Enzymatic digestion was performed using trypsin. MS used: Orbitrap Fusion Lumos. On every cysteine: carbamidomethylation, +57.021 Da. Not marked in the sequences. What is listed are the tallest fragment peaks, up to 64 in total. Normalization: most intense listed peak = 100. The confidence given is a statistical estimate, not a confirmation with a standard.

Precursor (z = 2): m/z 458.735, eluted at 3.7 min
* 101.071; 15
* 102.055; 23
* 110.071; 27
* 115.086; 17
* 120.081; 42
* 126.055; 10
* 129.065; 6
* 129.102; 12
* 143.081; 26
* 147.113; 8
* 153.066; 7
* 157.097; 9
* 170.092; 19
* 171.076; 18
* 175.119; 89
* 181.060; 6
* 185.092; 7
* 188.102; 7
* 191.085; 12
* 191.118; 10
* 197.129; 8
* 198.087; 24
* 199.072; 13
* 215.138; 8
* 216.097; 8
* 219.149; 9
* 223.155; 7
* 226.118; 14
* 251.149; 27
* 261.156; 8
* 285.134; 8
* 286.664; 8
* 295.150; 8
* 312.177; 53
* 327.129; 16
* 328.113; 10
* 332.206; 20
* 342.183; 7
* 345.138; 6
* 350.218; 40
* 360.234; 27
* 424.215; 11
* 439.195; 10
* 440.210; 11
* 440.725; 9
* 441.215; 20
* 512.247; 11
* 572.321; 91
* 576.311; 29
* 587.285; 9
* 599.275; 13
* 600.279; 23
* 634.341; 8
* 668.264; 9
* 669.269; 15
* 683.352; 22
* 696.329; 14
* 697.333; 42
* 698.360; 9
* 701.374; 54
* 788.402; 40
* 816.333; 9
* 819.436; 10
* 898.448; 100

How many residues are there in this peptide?
7 residues long.

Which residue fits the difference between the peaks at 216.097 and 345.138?
The difference is 129.041, which corresponds to glutamate (E), residue mass 129.043.

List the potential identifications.
1. QSEIFHR: 98%

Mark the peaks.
{"a1+": 101.071, "imm E": 102.055, "imm H": 110.071, "imm F": 120.081, "y1+": 175.119, "a2+": 188.102, "b2-H2O+": 198.087, "b2-NH3+": 199.072, "b2+": 216.097, "internal-FH": 285.134, "y4++": 286.664, "y2-NH3+": 295.150, "y2+": 312.177, "b3-H2O+": 327.129, "b3-NH3+": 328.113, "y5-H2O++": 342.183, "b3+": 345.138, "b4-H2O+": 440.210, "y4+": 572.321, "b5-H2O+": 587.285, "y5-H2O+": 683.352, "y5+": 701.374, "y6+": 788.402}

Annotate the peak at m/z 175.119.
m/z 175.119, ion y1+, the last residue (R), charge 1+.

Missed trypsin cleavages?
None present.